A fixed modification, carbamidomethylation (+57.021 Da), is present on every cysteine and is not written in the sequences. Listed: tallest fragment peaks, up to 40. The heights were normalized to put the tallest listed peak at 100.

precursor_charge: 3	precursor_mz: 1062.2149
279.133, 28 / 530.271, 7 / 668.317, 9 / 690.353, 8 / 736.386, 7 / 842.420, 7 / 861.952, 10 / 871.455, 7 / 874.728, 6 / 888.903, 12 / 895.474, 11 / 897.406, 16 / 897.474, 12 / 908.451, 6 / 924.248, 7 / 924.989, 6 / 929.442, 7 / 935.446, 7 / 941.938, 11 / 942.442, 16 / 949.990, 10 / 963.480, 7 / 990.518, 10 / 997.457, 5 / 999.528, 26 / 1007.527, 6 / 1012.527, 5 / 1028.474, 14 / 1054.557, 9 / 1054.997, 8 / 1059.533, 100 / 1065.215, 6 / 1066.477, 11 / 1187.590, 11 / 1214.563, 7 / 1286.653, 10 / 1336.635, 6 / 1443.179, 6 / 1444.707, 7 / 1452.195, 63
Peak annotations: y9++ = 530.271, y6 = 736.386, b17-H2O++ = 861.952, y17-NH3++ = 908.451, b19++ = 949.990, b20-H2O++ = 990.518, b20++ = 999.528, b21-H2O++ = 1054.557, y9 = 1059.533, y10 = 1187.590, y11 = 1286.653
Putative peptide: LSIGPPHPDPIVETSSLSAVQPPEPTYDLK
Confidence: 60%
Alternatives: another sequence or form - 40%

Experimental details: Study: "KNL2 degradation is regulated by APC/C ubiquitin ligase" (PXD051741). Sample organism: Arabidopsis thaliana. Conditions of this sample: extract: IgG bead affinity purification, in-gel tryptic digest. Digestion protease: trypsin. The instrument was maXis.